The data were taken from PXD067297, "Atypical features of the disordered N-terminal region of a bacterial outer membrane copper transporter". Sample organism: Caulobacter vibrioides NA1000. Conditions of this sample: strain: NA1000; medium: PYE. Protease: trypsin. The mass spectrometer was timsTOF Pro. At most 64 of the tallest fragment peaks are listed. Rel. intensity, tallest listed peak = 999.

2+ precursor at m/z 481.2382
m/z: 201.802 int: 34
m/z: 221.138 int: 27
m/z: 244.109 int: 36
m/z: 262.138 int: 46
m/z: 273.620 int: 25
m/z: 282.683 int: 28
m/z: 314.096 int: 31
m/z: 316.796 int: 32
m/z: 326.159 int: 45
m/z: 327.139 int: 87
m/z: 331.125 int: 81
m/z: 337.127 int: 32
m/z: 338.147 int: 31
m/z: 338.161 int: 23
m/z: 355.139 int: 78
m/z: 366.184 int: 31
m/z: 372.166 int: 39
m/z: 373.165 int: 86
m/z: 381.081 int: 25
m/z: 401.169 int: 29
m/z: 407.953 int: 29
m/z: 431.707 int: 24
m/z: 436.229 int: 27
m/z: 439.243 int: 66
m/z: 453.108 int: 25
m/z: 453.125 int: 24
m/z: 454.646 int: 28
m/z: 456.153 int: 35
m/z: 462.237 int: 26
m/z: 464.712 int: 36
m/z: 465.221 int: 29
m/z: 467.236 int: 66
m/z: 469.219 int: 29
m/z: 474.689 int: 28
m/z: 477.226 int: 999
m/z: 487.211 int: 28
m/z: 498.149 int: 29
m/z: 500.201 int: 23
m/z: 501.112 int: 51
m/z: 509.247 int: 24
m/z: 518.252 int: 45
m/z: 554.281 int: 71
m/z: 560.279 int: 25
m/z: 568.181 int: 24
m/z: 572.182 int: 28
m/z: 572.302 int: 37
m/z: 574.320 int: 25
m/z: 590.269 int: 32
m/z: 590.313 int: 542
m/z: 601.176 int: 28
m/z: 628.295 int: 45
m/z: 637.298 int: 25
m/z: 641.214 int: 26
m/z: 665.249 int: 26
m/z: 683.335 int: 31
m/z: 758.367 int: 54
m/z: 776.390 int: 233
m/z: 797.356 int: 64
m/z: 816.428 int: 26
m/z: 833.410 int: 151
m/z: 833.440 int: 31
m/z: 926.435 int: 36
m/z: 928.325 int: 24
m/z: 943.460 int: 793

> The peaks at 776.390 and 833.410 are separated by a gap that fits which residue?
Taking the difference yields 57.020, in agreement with glycine (G), residue mass 57.021.

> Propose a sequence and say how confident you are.
QGWLSQDK - confident

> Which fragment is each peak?
GW internal at 244.109 | y2+ at 262.138 | SQD internal at 331.125 | b3-NH3+ at 355.139 | b3+ at 372.166 | y3-NH3+ at 373.165 | b4-H2O+ at 467.236 | y4+ at 477.226 | y5-H2O+ at 572.302 | y5+ at 590.313 | y6-H2O+ at 758.367 | y6+ at 776.390 | b7-H2O+ at 797.356 | y7+ at 833.410

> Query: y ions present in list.
y2, y4, y5, y6 and y7.

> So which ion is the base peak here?
Identity of m/z 477.226: y4+ - the last 4 residues (SQDK), charge 1+.